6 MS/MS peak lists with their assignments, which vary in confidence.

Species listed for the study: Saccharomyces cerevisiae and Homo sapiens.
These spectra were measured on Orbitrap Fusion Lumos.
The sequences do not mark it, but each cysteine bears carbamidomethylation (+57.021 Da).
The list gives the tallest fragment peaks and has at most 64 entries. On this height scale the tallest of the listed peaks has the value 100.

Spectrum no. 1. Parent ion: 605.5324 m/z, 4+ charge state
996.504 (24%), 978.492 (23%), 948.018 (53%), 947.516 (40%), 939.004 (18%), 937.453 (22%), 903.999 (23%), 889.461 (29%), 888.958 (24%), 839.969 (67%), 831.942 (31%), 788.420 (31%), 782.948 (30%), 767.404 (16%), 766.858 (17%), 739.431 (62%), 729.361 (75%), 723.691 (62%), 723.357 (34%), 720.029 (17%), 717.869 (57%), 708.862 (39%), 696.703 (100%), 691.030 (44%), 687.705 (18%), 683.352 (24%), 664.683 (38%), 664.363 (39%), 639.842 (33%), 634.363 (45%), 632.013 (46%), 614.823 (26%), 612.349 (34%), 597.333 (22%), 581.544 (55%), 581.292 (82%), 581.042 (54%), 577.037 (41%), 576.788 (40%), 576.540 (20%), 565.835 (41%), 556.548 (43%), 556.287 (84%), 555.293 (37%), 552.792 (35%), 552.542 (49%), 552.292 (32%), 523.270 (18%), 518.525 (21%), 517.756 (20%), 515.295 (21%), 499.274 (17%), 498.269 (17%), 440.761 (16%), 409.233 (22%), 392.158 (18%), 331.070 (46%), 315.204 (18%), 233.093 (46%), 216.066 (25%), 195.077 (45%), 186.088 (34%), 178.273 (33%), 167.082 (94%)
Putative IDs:
1. YS[+79.9663]PSQNSPIHHIPSRRS[+79.9663]PAK (confidence 0.70)
2. YS[+79.9663]PSQNSPIHHIPS[+79.9663]RRSPAK (confidence 0.15)
3. Y[+79.9663]SPSQNSPIHHIPSRRS[+79.9663]PAK (confidence 0.10)
Fragment ions (best match):
- y3, 315.204
- y8, 978.492
- y10++, 614.823
- y11++, 683.352
- y13++, 788.420
- y14++, 831.942
- y15++, 888.958
- y17++, 996.504
- b2, 331.070
- y8-H3PO4++, 440.761
- y10-H3PO4++, 565.835
- y11-H3PO4++, 634.363
- y13-H3PO4++, 739.431
- y14-H3PO4++, 782.948
- y15-H3PO4++, 839.969
- y16-H3PO4++, 903.999
- y17-H3PO4++, 947.516
- b2-H3PO4, 233.093
- p-H3PO4++++, 581.042
- p-H3PO4++++ iso1, 581.292
- p-H3PO4++++ iso2, 581.544
- y15++ iso1, 889.461
- y17-H3PO4++ iso1, 948.018

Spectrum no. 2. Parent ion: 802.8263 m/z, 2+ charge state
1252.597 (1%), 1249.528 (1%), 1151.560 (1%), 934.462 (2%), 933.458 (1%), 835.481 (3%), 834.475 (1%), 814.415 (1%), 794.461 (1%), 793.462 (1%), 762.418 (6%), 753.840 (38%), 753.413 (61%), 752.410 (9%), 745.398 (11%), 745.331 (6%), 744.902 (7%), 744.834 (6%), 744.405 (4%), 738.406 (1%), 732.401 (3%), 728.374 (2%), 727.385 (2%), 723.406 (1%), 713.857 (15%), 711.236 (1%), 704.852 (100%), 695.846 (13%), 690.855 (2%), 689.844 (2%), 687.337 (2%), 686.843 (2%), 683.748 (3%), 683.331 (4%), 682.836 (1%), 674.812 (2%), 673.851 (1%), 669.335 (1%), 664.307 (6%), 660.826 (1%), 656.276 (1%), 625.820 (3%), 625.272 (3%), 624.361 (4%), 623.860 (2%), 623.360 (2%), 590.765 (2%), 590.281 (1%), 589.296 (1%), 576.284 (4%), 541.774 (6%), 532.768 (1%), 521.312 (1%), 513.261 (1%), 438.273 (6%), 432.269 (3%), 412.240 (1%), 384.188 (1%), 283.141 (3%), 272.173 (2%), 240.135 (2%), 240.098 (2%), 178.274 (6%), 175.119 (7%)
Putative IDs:
1. ASVS[+79.9663]GPNS[+79.9663]PSETRR (confidence 0.95)
Matched intensity: 21%; Cleavages seen: 4 of 13; Order not fixed by the main ion series: A1-S4, G5-S8, P9-E11, T12-R13
Fragment ions:
- y1, 175.119
- y3, 432.269
- y6, 745.398
- y10++, 590.765
- y6-H2O, 727.385
- y6-NH3, 728.374
- y7-H3PO4, 814.415
- y9-H3PO4++, 513.261
- y10-H3PO4++, 541.774
- y11-H3PO4, 1249.528
- y11-H3PO4++, 625.272
- y12-H3PO4++, 674.812
- b3-H2O, 240.135
- b5-H3PO4, 384.188
- p-H3PO4++, 753.840

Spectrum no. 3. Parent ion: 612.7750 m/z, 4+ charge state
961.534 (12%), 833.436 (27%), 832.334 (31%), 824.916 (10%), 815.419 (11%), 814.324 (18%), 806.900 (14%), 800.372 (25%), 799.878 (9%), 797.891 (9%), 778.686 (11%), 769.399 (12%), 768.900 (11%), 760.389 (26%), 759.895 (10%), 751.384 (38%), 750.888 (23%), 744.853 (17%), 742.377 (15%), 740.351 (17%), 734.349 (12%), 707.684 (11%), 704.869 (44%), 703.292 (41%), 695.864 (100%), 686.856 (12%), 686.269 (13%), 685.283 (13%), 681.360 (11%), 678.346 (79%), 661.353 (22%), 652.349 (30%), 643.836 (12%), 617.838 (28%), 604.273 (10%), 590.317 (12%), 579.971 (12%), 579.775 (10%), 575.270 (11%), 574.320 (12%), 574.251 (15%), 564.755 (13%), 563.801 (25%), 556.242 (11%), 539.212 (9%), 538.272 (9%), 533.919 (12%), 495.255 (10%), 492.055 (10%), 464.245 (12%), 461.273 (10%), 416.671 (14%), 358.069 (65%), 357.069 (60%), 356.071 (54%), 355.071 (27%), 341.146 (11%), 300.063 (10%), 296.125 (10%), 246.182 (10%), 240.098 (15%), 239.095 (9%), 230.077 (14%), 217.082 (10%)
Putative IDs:
1. NDKSEEEQSS[+79.9663]SSVKKDETNVK (confidence 0.45)
2. NDKSEEEQS[+79.9663]SSSVKKDETNVK (confidence 0.45)
3. NDKSEEEQSSS[+79.9663]SVKKDETNVK (confidence 0.05)
Fragment ions (best match):
- y2, 246.182
- y4, 461.273
- y5, 590.317
- y7, 833.436
- y8, 961.534
- y10++, 574.320
- y11++, 617.838
- y13++, 744.853
- y20+++, 778.686
- b2, 230.077
- b5, 574.251
- b6, 703.292
- b7, 832.334
- b7++, 416.671
- y12-H3PO4++, 652.349
- y13-H3PO4++, 695.864
- y14-H3PO4++, 759.895
- y14-H2O++, 799.878
- y14-NH3++, 800.372
- b3-NH3, 341.146
- b5-H2O, 556.242
- b6-H2O, 685.283
- b6-NH3, 686.269
- b7-H2O, 814.324
- internal SE, 217.082

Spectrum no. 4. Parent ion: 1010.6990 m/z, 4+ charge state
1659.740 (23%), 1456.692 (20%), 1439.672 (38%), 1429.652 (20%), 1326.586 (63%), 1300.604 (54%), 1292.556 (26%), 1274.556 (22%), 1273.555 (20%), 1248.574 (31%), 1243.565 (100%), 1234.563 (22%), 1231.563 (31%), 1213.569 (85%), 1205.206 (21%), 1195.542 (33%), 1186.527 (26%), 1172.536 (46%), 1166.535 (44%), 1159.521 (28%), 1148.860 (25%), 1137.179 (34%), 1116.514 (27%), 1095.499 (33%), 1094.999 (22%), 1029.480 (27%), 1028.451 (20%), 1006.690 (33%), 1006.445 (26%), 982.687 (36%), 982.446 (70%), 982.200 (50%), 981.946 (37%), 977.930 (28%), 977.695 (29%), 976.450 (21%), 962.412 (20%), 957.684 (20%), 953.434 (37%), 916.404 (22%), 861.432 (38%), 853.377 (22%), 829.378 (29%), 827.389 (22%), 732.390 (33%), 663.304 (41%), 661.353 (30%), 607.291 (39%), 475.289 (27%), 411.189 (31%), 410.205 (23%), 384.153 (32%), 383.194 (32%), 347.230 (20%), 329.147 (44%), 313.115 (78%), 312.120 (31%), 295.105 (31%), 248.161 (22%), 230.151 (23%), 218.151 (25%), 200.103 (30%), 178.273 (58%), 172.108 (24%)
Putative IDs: no confident match

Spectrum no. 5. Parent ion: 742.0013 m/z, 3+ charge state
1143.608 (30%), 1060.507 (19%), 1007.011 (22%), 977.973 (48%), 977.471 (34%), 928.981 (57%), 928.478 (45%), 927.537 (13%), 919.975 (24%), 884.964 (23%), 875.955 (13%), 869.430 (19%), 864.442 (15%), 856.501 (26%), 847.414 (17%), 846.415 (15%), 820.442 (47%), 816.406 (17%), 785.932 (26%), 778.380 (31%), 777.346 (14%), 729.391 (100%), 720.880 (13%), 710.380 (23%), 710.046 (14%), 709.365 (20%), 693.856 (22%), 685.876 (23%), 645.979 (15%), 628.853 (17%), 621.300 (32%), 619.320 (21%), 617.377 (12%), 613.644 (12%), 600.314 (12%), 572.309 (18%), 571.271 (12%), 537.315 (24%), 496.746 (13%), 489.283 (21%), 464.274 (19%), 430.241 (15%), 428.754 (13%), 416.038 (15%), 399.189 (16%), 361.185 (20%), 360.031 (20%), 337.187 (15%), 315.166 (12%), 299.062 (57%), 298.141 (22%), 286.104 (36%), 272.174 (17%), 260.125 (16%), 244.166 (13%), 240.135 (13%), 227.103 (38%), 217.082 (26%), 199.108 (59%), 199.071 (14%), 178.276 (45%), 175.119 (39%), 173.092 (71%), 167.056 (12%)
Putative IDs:
1. TASES[+79.9663]ISNLSEAGS[+79.9663]IKKGER (confidence 0.95)
Matched intensity: 41%; Cleavages seen: 8 of 19; Order not fixed by the main ion series: T1-A2, E4-I6, S7-L9, S10-I15, G18-E19
Fragment ions:
- y1, 175.119
- y3, 361.185
- y4, 489.283
- y5, 617.377
- y11++, 621.300
- y14++, 778.380
- b2, 173.092
- b3, 260.125
- y8-H3PO4, 856.501
- y8-H3PO4++, 428.754
- y9-H3PO4, 927.537
- y9-H3PO4++, 464.274
- y11-H3PO4, 1143.608
- y11-H3PO4++, 572.309
- y12-H3PO4++, 628.853
- y13-H3PO4++, 685.876
- y14-H3PO4++, 729.391
- y15-H3PO4++, 785.932
- y16-H3PO4++, 869.430
- y18-H3PO4++, 977.471
- b6-H3PO4, 571.271
- internal ISN, 315.166
- y18-H3PO4++ iso1, 977.973

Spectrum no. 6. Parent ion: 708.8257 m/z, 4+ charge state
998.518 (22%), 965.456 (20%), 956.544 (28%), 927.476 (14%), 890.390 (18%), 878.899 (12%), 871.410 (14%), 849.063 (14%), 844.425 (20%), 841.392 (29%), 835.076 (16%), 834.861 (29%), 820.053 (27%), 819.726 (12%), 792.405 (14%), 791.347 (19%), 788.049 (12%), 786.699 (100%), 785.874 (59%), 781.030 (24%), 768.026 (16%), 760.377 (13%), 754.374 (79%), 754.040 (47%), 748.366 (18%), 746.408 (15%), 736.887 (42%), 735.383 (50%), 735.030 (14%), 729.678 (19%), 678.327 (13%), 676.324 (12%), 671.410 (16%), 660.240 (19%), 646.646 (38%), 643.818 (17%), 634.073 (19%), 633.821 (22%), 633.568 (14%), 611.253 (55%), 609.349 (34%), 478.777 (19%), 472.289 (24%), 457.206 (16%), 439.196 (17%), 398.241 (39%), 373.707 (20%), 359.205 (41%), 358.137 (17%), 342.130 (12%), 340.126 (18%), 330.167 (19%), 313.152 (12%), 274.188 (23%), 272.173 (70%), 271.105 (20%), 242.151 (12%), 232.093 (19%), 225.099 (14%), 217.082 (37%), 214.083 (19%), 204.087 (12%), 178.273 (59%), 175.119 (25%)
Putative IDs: no peptide assigned